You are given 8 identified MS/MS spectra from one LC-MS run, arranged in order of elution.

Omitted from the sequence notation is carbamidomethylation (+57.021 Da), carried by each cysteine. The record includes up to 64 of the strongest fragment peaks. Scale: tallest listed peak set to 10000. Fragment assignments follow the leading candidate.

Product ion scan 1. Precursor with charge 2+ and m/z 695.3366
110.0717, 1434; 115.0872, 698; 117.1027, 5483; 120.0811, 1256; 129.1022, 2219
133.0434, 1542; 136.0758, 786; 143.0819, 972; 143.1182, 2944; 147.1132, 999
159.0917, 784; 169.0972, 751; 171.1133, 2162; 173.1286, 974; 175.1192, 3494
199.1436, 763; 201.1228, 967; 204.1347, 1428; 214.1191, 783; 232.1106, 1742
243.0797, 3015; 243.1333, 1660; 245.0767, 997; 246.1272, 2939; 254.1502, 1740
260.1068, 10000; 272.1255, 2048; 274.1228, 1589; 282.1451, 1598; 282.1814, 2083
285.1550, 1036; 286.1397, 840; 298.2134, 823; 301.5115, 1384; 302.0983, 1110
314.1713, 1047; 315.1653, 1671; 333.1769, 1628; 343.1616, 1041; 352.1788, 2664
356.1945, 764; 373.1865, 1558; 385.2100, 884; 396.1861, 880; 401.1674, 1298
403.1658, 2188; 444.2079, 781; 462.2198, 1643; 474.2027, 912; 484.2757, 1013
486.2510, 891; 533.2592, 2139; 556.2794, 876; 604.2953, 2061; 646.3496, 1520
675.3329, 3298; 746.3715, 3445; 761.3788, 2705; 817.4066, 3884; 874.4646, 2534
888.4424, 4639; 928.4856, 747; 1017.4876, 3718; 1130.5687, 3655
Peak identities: y(1) 147.1132 | y(2) 204.1347 | y(3) 333.1769 | y(4) 462.2198 | y(5) 533.2592 | y(6) 604.2953 | y(7) 675.3329 | y(8) 746.3715 | y(9) 817.4066 | y(10) 888.4424 | y(11) 1017.4876 | y(12) 1130.5687 | b(2) 260.1068 | y(1)-H2O 129.1022 | y(3)-H2O 315.1653 | y(4)-H2O 444.2079 | a(2) 232.1106 | int AAA 214.1191 | int EAA 272.1255 | int AAAA 285.1550 | int LEA 314.1713 | int EAAA 343.1616 | int LEAA 385.2100 | int AAEE 401.1674 | int CLE 403.1658 | int CLEA 474.2027 | immonium C(cam) 133.0434
Proposed peptide: VCLEAAAAAAEEGK - secure, 99%
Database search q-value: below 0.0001
Species: Streptomyces peucetius
Residues the ladder does not order: V1-C2

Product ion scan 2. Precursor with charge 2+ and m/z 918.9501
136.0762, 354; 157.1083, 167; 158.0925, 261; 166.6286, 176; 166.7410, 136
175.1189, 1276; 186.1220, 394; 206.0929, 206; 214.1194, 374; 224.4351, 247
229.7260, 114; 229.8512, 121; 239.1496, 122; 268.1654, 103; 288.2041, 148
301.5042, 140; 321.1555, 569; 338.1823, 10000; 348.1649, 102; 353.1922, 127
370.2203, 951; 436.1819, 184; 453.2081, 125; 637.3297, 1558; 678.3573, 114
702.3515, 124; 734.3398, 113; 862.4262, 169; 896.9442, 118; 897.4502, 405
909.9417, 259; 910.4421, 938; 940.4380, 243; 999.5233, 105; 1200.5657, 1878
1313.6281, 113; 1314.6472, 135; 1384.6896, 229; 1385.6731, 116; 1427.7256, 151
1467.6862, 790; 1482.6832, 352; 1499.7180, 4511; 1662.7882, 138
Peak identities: y(1) 175.1189 | y(2) 338.1823 | y(3) 453.2081 | y(5) 637.3297 | y(8) 940.4380 | y(13) 1467.6862 | y(13)²⁺ 734.3398 | b(2) 214.1194 | b(3) 370.2203 | b(8) 897.4502 | b(11) 1200.5657 | b(13) 1384.6896 | b(14) 1499.7180 | b(15) 1662.7882 | y(1)-H2O 157.1083 | y(1)-NH3 158.0925 | y(2)-NH3 321.1555 | y(3)-NH3 436.1819 | b(3)-NH3 353.1922 | b(14)-NH3 1482.6832 | a(2) 186.1220 | prec-H2O²⁺ 909.9417 | prec-NH3²⁺ 910.4421 | int PGL 268.1654 | immonium Y 136.0762
Proposed peptide: NVRPGLMETSDLADYR - secure, 99%
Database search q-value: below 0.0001
Residues the ladder does not order: N1-V2, P4-E8, T9-D11, L12-A13

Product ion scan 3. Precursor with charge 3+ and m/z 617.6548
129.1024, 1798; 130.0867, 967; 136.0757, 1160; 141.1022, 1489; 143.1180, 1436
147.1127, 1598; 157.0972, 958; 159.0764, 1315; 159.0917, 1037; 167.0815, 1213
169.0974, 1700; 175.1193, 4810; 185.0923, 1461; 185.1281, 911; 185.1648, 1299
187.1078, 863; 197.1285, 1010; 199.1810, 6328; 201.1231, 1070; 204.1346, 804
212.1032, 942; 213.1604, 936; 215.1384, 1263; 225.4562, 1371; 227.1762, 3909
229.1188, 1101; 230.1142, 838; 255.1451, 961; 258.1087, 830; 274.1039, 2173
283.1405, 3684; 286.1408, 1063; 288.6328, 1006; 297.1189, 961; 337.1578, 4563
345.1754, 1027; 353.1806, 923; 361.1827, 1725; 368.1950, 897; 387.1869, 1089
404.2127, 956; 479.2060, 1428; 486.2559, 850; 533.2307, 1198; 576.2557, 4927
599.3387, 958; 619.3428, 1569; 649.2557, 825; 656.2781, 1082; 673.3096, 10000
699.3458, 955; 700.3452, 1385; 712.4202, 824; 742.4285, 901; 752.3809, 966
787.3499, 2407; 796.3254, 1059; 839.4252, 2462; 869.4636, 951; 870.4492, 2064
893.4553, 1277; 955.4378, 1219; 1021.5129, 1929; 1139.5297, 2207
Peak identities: y(1) 175.1193 | y(4) 479.2060 | y(5) 576.2557 | y(5)²⁺ 288.6328 | y(6) 673.3096 | y(6)²⁺ 337.1578 | y(7) 787.3499 | y(9) 955.4378 | y(11) 1139.5297 | b(2) 227.1762 | b(7) 712.4202 | y(6)-NH3 656.2781 | a(2) 199.1810 | int PA-CO 141.1022 | int PS-CO 157.0972 | int TG 159.0764 | int PS-H2O 167.0815 | int PA 169.0974 | int PS 185.0923 | int VP 197.1285 | int NP 212.1032 | int LT 215.1384 | int TGD 274.1039 | int PAN 283.1405 | int PSPA 353.1806 | int LTGD 387.1869
Proposed peptide: IILTGDVPSPANPPSGCR - probable, 90%
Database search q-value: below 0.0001
Species: Streptomyces peucetius
Residues the ladder does not order: L3-V7, P8-S9, P10-A11, S15-C17

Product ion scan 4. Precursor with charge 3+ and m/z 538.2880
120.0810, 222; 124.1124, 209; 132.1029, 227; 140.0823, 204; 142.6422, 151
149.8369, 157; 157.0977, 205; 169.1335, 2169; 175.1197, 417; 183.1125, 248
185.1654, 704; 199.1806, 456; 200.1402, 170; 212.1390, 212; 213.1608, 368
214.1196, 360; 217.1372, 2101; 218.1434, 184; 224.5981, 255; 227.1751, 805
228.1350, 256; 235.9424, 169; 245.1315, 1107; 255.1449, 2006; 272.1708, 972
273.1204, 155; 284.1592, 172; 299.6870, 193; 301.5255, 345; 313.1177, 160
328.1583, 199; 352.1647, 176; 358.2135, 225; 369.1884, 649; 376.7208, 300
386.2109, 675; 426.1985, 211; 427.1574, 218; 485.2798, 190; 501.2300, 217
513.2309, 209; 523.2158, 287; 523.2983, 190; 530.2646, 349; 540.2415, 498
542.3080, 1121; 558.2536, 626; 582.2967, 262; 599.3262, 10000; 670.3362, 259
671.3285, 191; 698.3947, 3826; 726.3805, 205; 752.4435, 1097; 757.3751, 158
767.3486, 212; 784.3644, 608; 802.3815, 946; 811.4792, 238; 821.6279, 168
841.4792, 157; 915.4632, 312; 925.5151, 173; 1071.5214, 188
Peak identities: y(1) 175.1197 | y(2) 272.1708 | y(3) 386.2109 | y(4) 485.2798 | y(5) 542.3080 | y(6) 599.3262 | y(7) 698.3947 | y(8) 811.4792 | y(9) 925.5151 | b(2) 245.1315 | b(3) 358.2135 | b(5) 530.2646 | b(8) 802.3815 | b(9) 915.4632 | y(2)-NH3 255.1449 | y(3)-NH3 369.1884 | y(6)-NH3 582.2967 | b(7)-H2O 670.3362 | b(8)-H2O 784.3644 | a(2) 217.1372 | int VG 157.0977 | int IV-CO 185.1654 | int NI-CO 200.1402 | int IV 213.1608 | int VN 214.1196 | int NI 228.1350 | int GTN 273.1204
Proposed peptide: LMLGDGTNIVGGVNPR - secure, 99%
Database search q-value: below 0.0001
Species: Streptomyces peucetius
Residues the ladder does not order: L1-M2, G4-D5, G6-T7

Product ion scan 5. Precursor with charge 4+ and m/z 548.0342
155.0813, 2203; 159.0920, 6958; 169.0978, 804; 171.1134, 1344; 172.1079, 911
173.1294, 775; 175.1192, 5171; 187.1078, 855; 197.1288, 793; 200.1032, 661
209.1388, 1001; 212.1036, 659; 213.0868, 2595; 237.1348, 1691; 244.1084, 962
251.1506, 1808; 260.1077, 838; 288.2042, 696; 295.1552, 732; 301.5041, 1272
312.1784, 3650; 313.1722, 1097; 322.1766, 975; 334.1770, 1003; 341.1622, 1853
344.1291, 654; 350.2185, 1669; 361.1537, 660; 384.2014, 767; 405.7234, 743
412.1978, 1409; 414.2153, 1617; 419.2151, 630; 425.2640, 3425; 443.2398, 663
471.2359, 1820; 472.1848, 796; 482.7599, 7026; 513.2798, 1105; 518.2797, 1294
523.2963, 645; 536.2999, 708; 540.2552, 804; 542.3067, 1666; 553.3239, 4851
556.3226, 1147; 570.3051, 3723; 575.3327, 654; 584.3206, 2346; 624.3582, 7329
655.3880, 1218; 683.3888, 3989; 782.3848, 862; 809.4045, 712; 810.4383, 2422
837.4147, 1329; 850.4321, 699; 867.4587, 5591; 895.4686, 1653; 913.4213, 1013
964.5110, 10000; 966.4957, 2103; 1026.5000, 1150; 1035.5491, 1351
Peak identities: y(1) 175.1192 | y(2) 312.1784 | y(3) 425.2640 | y(4) 553.3239 | y(5) 624.3582 | y(6) 810.4383 | y(6)²⁺ 405.7234 | y(7) 867.4587 | y(8) 964.5110 | y(8)²⁺ 482.7599 | y(8)³⁺ 322.1766 | y(9) 1035.5491 | y(9)²⁺ 518.2797 | b(2) 171.1134 | b(3) 334.1770 | b(5) 584.3206 | b(6) 683.3888 | b(8) 895.4686 | b(9) 1026.5000 | y(2)-NH3 295.1552 | y(4)-NH3 536.2999 | y(7)-NH3 850.4321 | a(5) 556.3226 | int PG 155.0813 | int AP 169.0978 | int QA-CO 172.1079 | int VP 197.1288 | int QA 200.1032 | int HV-CO 209.1388 | int PD 213.0868 | int HV 237.1348 | int GW 244.1084 | int LH 251.1506 | int MQ 260.1077 | int PGW 341.1622 | int PDM 344.1291 | int LHV 350.2185 | int APGW 412.1978 | int YLH 414.2153 | int GYLH 471.2359 | int PDMQ 472.1848 | int YLHV 513.2798 | int PGWAQ 540.2552 | immonium W 159.0920
Proposed peptide: LGYLHVPDMQAPGWAQIHR - secure, 99%
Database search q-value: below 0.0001
Species: Streptomyces peucetius
Residues the ladder does not order: L1-G2, L4-H5, P7-D8

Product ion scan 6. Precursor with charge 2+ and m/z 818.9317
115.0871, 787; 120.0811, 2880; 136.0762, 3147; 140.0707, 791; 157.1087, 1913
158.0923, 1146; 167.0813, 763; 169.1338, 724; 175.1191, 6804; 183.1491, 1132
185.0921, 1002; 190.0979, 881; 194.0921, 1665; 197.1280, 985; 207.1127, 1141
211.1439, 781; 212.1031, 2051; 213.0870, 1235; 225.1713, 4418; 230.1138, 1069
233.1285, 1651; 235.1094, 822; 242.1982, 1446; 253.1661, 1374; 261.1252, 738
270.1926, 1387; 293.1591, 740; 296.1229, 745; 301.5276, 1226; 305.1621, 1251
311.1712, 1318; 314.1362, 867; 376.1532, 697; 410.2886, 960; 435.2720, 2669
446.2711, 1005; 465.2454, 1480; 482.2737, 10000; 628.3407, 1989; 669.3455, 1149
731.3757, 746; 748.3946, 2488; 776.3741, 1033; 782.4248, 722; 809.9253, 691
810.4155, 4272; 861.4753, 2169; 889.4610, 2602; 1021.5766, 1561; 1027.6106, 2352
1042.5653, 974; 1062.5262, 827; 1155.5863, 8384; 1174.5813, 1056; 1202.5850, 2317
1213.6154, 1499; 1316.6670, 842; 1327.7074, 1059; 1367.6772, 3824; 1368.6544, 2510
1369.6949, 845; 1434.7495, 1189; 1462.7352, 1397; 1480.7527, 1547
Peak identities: y(1) 175.1191 | y(3) 435.2720 | y(6) 748.3946 | y(7) 861.4753 | y(9) 1155.5863 | y(11) 1367.6772 | y(12) 1480.7527 | b(2) 270.1926 | b(4) 482.2737 | b(6) 776.3741 | b(7) 889.4610 | b(10) 1202.5850 | b(12) 1462.7352 | y(1)-H2O 157.1087 | y(1)-NH3 158.0923 | y(2)-NH3 305.1621 | y(6)-NH3 731.3757 | b(2)-NH3 253.1661 | b(4)-NH3 465.2454 | a(2) 242.1982 | a(12) 1434.7495 | prec-H2O²⁺ 809.9253 | prec-NH3²⁺ 810.4155 | int PS-H2O 167.0813 | int LP-CO 183.1491 | int PS 185.0921 | int LP 211.1439 | int PD 213.0870 | int PSE-H2O 296.1229 | int PSE 314.1362 | int PDY 376.1532 | immonium F 120.0811 | immonium Y 136.0762
Proposed peptide: RLPDYMIPSELFR - secure, 99%
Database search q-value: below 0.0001
Residues the ladder does not order: P3-D4, Y5-M6, P8-E10, L11-F12

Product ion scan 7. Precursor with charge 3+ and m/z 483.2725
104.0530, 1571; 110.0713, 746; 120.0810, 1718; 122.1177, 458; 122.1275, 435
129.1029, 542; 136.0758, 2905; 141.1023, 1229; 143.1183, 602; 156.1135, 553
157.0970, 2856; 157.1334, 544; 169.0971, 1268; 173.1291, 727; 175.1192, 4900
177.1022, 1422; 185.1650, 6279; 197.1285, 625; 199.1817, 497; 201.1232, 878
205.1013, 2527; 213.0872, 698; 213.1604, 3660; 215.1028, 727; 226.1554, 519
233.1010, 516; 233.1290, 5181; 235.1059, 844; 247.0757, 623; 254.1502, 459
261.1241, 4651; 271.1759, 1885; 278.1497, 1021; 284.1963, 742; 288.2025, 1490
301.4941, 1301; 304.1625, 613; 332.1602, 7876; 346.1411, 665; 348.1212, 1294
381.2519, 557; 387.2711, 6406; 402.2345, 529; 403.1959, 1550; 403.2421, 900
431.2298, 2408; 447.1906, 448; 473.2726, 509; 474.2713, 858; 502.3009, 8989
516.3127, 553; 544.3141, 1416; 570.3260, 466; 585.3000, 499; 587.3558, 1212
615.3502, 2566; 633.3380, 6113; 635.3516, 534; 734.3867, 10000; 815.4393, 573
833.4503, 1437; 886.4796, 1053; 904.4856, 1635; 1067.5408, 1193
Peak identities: y(1) 175.1192 | y(2) 288.2025 | y(3) 387.2711 | y(4) 502.3009 | y(5) 633.3380 | y(6) 734.3867 | y(7) 833.4503 | y(8) 904.4856 | y(9) 1067.5408 | b(2) 213.1604 | b(3) 284.1963 | b(4) 381.2519 | b(5) 544.3141 | b(6) 615.3502 | y(2)-NH3 271.1759 | y(7)-H2O 815.4393 | y(8)-H2O 886.4796 | a(2) 185.1650 | a(6) 587.3558 | int AP-CO 141.1023 | int AP 169.0971 | int VT-CO 173.1291 | int VT 201.1232 | int DV 215.1028 | int PY-CO 233.1290 | int YA 235.1059 | int MD 247.0757 | int PY 261.1241 | int APY 332.1602 | int MDV 346.1411 | int TMD 348.1212 | int APYA 403.1959 | int PYAV 431.2298 | int VTMD 447.1906 | immonium M 104.0530 | immonium Y 136.0758
Proposed peptide: VLAPYAVTMDVLR - secure, 99%
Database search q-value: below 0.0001
Residues the ladder does not order: V1-L2

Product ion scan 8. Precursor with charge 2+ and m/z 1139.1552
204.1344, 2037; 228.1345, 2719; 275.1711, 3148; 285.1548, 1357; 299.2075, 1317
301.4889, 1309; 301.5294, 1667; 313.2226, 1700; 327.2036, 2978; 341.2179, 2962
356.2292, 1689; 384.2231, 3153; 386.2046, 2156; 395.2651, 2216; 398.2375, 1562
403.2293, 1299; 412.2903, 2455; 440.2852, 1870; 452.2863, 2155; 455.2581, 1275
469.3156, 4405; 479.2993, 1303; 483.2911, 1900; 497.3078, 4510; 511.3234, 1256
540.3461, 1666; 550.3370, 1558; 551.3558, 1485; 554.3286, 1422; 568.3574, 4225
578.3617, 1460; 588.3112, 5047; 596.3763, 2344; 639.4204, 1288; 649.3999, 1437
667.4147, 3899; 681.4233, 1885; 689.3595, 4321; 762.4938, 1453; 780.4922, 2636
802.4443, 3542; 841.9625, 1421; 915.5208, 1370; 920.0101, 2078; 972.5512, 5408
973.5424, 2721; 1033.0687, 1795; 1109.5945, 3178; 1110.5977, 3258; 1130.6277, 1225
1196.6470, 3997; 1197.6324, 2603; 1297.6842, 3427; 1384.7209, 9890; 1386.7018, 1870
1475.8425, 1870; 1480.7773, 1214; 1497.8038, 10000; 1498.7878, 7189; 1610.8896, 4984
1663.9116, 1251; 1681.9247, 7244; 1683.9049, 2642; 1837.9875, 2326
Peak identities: y(2) 204.1344 | y(3) 275.1711 | y(4) 403.2293 | y(6) 588.3112 | y(7) 689.3595 | y(8) 802.4443 | y(9) 915.5208 | y(10) 972.5512 | y(11) 1109.5945 | y(12) 1196.6470 | y(13) 1297.6842 | y(14) 1384.7209 | y(15) 1497.8038 | y(16) 1610.8896 | y(17) 1681.9247 | y(19) 1837.9875 | y(22)²⁺ 1033.0687 | b(4) 327.2036 | b(5) 440.2852 | b(6) 497.3078 | b(7) 596.3763 | b(8) 667.4147 | b(9) 780.4922 | b(16) 1475.8425 | y(4)-NH3 386.2046 | y(15)-NH3 1480.7773 | y(17)-H2O 1663.9116 | b(6)-H2O 479.2993 | b(7)-H2O 578.3617 | b(8)-H2O 649.3999 | b(9)-H2O 762.4938 | a(4) 299.2075 | a(5) 412.2903 | a(6) 469.3156 | a(8) 639.4204 | prec-NH3²⁺ 1130.6277 | int LGG 228.1345 | int GGLG 285.1548 | int LGGL 341.2179 | y(11) isotope 1110.5977
Proposed peptide: VLGGLGVAIISTSHGLLTGQQAGK - secure, 99%
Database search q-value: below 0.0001
Residues the ladder does not order: V1-L2, G19-Q20, G23-K24

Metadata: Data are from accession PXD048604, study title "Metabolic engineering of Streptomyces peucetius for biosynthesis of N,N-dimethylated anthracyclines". The sample under study is from Streptomyces peucetius subsp. caesius. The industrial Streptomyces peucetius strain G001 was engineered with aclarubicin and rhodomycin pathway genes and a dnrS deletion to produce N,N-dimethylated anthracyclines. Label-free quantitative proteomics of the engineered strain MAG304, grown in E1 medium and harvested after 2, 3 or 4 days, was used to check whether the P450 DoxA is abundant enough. Protein cleavage by trypsin. Instrument: Q Exactive HF, HCD.